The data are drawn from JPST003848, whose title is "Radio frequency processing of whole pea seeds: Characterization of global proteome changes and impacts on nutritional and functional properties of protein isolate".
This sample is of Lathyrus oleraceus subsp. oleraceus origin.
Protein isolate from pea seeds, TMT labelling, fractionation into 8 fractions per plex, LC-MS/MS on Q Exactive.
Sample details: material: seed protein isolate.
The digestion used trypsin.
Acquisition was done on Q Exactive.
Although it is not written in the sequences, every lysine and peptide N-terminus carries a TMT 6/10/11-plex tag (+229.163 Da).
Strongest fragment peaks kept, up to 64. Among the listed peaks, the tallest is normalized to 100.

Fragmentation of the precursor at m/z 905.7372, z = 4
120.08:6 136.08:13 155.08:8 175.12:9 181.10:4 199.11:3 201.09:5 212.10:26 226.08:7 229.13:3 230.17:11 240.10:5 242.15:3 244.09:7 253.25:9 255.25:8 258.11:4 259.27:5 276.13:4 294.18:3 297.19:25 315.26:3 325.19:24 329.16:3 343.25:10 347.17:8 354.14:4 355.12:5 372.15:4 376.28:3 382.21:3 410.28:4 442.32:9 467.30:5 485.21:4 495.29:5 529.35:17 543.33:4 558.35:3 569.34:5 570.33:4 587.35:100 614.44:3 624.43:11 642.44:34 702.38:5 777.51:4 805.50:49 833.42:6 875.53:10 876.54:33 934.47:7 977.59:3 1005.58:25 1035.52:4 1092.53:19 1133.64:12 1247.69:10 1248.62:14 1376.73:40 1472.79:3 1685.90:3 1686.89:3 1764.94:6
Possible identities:
1. IVSLYAEQNELQFAVPGGLIGVGTTMDPTLTR - near certain
Elemental formula: C159[13C]4H264N39[15N]O50S; Theoretical neutral mass: 3618.9170 Da; Mass error: +0.7 ppm; Intensity explained: 85%; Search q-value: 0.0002; Precursor neutral mass: 3618.920 Da; Order not fixed by the main ion series: L11-F13, A14-V15, P16-I20, G21-V22, P28-T31
Fragment assignments:
120.08 6 imm. F
136.08 13 imm. Y
155.08 8 internal-PG
175.12 9 y1
181.10 4 internal-PT-H2O
199.11 3 internal-PT
201.09 5 internal-AE
212.10 26 internal-PGG
226.08 7 internal-NE-H2O
229.13 3 ?
230.17 11 cleaved tag
240.10 5 ?
242.15 3 internal-LQ
244.09 7 internal-NE
253.25 9 ?
255.25 8 ?
258.11 4 ?
259.27 5 ?
276.13 4 internal-QF
294.18 3 y5^2
297.19 25 ?
315.26 3 a1
325.19 24 internal-AVPG
329.16 3 ?
343.25 10 b1
347.17 8 internal-QFA
354.14 4 internal-EQN-H2O
355.12 5 ?
372.15 4 internal-EQN
376.28 3 ?
382.21 3 ?
410.28 4 ?
442.32 9 b2
467.30 5 ?
485.21 4 ?
495.29 5 internal-PGGLIG
529.35 17 b3
543.33 4 ?
558.35 3 ?
569.34 5 y5-H2O
570.33 4 y5-NH3
587.35 100 y5
614.44 3 a4
624.43 11 b4-H2O
642.44 34 b4
702.38 5 y6
777.51 4 a5
805.50 49 b5
833.42 6 y7
875.53 10 ?
876.54 33 b6
934.47 7 y8
977.59 3 a7
1005.58 25 b7
1035.52 4 y9
1092.53 19 y10
1133.64 12 b8
1247.69 10 b9
1248.62 14 y12
1376.73 40 b10
1472.79 3 b11-NH3
1685.90 3 y17
1686.89 3 y17 M+1
1764.94 6 b13